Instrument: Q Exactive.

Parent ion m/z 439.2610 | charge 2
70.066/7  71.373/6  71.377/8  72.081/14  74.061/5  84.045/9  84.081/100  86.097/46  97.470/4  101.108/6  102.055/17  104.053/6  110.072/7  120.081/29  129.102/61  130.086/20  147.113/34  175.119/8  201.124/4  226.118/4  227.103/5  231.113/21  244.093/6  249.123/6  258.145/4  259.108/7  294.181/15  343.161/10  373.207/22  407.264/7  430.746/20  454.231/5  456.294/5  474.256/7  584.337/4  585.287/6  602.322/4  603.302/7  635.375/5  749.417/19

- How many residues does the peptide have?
  7 amino acid residues.

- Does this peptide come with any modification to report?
  Yes, the following: acetylation on the N-terminus.

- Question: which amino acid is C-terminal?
  Lysine [K].

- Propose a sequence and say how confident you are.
  * (+42.01)-SNKVIFK - very high

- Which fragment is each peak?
  147.113  y(1)
294.181  y(2)
407.264  y(3)
244.093  b(2)
584.337  b(5)
129.102  y(1)-H2O
130.086  y(1)-NH3
454.231  b(4)-NH3
102.055  a(1)
430.746  prec-NH3++
72.081  imm V
84.081  imm K-NH3
86.097  imm L/I
101.108  imm K
120.081  imm F

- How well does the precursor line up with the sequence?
  Against the calculated m/z of 439.2607, the error is +0.6 ppm.

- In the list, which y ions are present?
  y1, y2 and y3.

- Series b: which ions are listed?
  b2 and b5.

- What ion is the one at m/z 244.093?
  Ion b(2) is the peak at m/z 244.093: the first 2 residues (SN), charge 1+.